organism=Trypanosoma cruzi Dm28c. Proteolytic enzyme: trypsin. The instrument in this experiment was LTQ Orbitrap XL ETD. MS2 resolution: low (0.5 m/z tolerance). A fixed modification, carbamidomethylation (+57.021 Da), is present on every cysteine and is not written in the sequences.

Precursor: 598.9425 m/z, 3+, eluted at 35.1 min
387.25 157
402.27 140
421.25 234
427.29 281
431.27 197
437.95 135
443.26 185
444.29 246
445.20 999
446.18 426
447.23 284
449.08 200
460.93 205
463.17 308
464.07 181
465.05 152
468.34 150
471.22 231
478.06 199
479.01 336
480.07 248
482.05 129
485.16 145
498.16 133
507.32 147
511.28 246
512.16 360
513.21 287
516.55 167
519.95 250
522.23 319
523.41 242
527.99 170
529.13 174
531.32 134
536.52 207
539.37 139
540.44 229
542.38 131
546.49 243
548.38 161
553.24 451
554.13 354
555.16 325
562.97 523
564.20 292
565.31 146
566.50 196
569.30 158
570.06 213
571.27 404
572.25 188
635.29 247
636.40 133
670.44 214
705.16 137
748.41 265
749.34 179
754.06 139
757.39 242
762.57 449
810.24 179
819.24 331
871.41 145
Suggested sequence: TGIDGHELTNSSDSSFK (0.98)
Modifications: none
Calculated monoisotopic mass: 1793.8068 Da
Error: -0.6 ppm
Explained intensity: 16%
Cleavages seen: 8 of 16
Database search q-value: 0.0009
Measured neutral mass: 1793.806 Da
Residues the ladder does not order: T1-G2, H6-T9, S12-D13, S14-K17
Annotation: 387.25 is b4, 444.29 is b5, 463.17 is b9^2, 468.34 is y4, 519.95 is b10^2, 670.44 is y6, 757.39 is y7, 762.57 is y14^2, 819.24 is y15^2, 871.41 is y8